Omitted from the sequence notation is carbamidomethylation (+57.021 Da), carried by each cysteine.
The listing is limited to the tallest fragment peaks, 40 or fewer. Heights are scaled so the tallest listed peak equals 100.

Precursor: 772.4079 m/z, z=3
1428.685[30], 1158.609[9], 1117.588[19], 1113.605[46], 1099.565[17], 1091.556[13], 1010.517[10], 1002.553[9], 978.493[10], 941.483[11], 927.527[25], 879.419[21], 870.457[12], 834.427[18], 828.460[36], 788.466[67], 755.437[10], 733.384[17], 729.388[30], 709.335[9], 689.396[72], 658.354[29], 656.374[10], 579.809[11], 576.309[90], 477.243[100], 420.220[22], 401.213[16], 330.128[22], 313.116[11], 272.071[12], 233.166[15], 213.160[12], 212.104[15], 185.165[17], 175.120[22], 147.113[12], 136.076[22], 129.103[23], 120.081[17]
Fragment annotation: 175.12 y1, 185.17 a2, 213.16 b2, 330.13 internal-VDD, 420.22 y4, 477.24 y5, 576.31 y6, 689.40 y7, 755.44 b7, 788.47 y8, 870.46 b8, 941.48 b9, 1002.55 y10, 1010.52 b10-18, 1099.57 b11, 1117.59 y11, 1428.69 b14
Best hit: VLKDAEVDASAVDDVVLVGGSTR (very strong)
Mods: none; Calculated mass: 2314.2016 Da; Precursor mass error: +0.1 ppm; Protein: Heat shock 70 kDa protein, putative (Tb07.29K4.620, Q57VR7); Position in protein: 320-342; Taxon: Trypanosoma brucei; Observed mass: 2314.202 Da

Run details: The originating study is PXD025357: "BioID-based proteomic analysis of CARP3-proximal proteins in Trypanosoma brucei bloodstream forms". Derived from Trypanosoma brucei. The sample: material: cells; time: bloodstream form. The peptides result from digestion with trypsin. The mass spectrometer was Q Exactive. Charge deconvolution was applied to those fragments whose charge was readable.